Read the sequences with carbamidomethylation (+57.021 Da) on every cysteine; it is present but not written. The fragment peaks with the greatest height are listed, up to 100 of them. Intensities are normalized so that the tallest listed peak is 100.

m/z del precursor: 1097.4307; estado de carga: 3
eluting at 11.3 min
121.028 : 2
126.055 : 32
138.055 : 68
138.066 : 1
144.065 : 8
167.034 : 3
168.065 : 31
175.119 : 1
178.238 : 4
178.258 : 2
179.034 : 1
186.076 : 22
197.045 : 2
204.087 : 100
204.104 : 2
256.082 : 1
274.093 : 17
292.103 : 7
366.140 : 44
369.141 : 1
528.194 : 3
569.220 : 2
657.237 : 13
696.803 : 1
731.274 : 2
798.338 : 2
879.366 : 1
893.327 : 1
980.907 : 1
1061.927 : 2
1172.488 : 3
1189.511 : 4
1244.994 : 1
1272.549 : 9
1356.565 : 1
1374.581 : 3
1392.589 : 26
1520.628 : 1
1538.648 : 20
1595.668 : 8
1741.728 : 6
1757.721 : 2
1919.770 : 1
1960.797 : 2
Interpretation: no reliable match

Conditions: Biological source: Homo sapiens. Sample conditions: material: blood plasma, purified IgG; clinical group: prostate carcinoma; extract: HILIC N-glycopeptide enrichment. Proteins were digested with trypsin. Precursors were fragmented using HCD; instrument: Orbitrap Fusion Lumos.